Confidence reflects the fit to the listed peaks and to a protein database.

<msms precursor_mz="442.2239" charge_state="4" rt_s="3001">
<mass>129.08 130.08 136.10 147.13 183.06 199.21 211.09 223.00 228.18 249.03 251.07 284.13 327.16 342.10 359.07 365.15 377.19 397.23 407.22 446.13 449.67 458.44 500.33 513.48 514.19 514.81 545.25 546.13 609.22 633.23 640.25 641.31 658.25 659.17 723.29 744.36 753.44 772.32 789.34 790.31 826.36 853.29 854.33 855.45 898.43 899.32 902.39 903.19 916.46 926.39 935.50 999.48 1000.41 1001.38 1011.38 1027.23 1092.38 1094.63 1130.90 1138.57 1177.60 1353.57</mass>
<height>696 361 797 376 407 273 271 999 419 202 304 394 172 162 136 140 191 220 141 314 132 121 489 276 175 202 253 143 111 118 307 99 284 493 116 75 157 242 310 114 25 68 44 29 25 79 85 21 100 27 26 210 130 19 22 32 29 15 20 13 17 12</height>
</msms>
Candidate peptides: {"SYNDELQYLDKIHK": "99%"}
Modified residues: none | Calculated monoisotopic mass: 1764.8683 Da | Explained intensity: 46% | Cleavages seen: 9 of 13 | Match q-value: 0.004 | Source protein: RNA-splicing ligase RtcB homolog (rtcb.S, A0A1L8GQR4) | Taxon: Xenopus laevis | Residues whose order the peaks leave open: S1-Y2, D4-E5, L6-Q7, D10-K11
Fragment assignments:
223.00 a2
136.10 Imm-Y
129.08 y1-H2O
183.06 b3 2+
284.13 y2
147.13 y1
640.25 y5
251.07 b2
199.21 y3 2+
397.23 y3
377.19 y6 2+
753.44 y6
365.15 b3
609.22 b5
916.46 y7
641.31 y5 isotope
898.43 y7-H2O

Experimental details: The sample analysed here came from Xenopus laevis. Sample details: material: egg extract; extract: biotinylated H3.3 N-terminal tail peptide pull-down, streptavidin beads. Digestion enzyme: trypsin. These are HCD spectra acquired on Orbitrap Fusion. Fragment tolerance: 0.5 m/z.